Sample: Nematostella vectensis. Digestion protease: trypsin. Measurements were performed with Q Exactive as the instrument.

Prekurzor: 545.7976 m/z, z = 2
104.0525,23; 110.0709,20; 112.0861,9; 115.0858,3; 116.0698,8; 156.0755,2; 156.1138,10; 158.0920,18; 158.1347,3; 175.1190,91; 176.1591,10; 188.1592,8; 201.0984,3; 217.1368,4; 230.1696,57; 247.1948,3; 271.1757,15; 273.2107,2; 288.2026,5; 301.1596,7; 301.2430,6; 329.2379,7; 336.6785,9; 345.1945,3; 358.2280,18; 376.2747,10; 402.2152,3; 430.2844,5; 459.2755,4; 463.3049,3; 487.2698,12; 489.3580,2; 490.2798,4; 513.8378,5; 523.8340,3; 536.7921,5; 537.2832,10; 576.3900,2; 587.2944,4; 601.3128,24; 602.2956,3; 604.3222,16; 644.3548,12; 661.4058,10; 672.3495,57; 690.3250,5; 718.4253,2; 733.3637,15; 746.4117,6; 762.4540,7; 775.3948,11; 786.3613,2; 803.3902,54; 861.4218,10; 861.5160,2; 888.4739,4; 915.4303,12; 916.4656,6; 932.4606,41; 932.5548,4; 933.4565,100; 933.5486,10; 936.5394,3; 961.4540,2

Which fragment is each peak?
104.0525 = imm(M), 112.0861 = imm(R-NH3), 158.0920 = y1-NH3+, 175.1190 = y1+, 230.1696 = whole tag, 271.1757 = y2-NH3+, 288.2026 = y2+, 358.2280 = b1+, 402.2152 = y3-NH3+, 459.2755 = a2+, 487.2698 = b2+, 490.2798 = y4+, 536.7921 = precursor-H2O++, 537.2832 = precursor-NH3++, 587.2944 = y5-NH3+, 601.3128 = b3+, 604.3222 = y5+, 644.3548 = a4+, 672.3495 = b4+, 733.3637 = y6+, 775.3948 = a5+, 786.3613 = b5-NH3+, 803.3902 = b5+, 888.4739 = a6+, 916.4656 = b6+

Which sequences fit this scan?
[+229.1629]-QENAMLR
Confidence in the match: confident

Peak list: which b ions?
b1, b2, b3, b4, b5 and b6.